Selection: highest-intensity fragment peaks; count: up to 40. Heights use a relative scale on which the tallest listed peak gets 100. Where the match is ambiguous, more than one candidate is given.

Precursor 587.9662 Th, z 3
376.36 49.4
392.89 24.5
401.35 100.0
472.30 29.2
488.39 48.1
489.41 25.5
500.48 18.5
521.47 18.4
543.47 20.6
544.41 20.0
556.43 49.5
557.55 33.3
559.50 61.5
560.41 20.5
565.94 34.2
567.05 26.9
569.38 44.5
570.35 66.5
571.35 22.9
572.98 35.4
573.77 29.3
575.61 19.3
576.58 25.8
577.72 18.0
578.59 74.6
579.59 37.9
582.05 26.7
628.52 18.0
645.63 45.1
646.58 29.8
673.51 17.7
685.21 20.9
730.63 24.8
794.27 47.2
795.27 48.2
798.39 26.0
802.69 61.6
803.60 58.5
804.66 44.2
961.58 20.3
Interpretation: (tmt)-IESWTDRNNNQR, 0.99
Share of listed intensity explained: 24%; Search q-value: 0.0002
Annotation: 401.35 [y6++]; 472.30 [b2 or b6-H2O++]; 500.48 [y8-H2O++]; 559.50 [b3 or b7++]; 582.05 [precursor-H2O+++]; 645.63 [y5]; 673.51 [b9++]; 730.63 [b10++]; 961.58 [b6]

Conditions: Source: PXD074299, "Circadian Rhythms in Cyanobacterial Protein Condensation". Organism: Synechococcus elongatus PCC 7942 = FACHB-805. Sample details: strain: PCC 7942; time: dawn; extract: soluble supernatant fraction. Proteins were cut into peptides with trypsin. The measurements used Orbitrap Fusion Lumos as the mass spectrometer and CID for fragmentation. Fragment tolerance: 0.5 m/z.